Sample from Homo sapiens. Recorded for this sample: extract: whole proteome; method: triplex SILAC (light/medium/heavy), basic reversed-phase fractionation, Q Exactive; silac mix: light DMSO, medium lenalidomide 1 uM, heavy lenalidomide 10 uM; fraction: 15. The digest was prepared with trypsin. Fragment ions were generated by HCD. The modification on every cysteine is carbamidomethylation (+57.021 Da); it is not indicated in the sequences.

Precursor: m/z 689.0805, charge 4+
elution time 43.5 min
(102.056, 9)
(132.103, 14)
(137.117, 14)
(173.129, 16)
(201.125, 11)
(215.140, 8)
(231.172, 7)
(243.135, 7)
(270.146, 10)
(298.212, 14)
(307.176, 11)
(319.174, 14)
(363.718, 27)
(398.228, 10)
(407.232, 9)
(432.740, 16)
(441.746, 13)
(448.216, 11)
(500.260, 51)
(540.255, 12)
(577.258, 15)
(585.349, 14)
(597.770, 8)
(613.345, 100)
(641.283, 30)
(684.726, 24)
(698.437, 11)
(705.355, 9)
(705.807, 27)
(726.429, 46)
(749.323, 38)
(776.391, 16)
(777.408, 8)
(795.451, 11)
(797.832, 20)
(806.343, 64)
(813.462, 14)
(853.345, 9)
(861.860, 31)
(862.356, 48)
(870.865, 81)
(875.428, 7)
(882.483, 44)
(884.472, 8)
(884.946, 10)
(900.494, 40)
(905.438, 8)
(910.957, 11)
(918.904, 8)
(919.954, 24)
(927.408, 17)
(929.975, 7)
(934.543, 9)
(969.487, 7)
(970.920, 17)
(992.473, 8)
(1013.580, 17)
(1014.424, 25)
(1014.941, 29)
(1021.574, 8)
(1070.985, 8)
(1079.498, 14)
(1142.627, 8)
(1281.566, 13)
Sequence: RASQGLLSSIENSESDSSEAKEEGSR
ID confidence: almost certain, 99%
PTMs: none
Calculated mass: 2752.2747 Da
Intensity explained: 79%
Bonds covered: 19 of 25
Protein match: Telomere-associated protein RIF1 (RIF1, Q5UIP0)
Location: 1540-1565
Residues whose order the peaks leave open: R1-G5, G24-R26
Assignments: 102.06: Imm-E, 173.13: internal-LS-28, 201.13: internal-LS, 215.14: internal-IE-28, 243.14: internal-IE, 307.18: b6^2, 319.17: y3, 363.72: b7^2, 398.23: b8-18^2, 407.23: b8^2, 441.75: b9-18^2, 448.22: y4, 500.26: b5, 540.26: y10^2, 577.26: y5, 585.35: a6, 597.77: y11^2, 613.35: b6, 641.28: y12^2, 698.44: a7, 705.36: y6, 705.81: y13^2, 726.43: b7, 749.32: y14^2, 776.39: y7, 795.45: b8-18, 797.83: y15-17^2, 806.34: y15^2, 813.46: b8, 861.86: y16-18^2, 862.36: y16-17^2, 870.87: y16^2, 882.48: b9-18, 900.49: b9, 905.44: y8, 918.90: y17-17^2, 927.41: y17^2, 970.92: y18^2, 992.47: y9, 1013.58: b10, 1070.99: y20^2, 1079.50: y10, 1142.63: b11, 1281.57: y12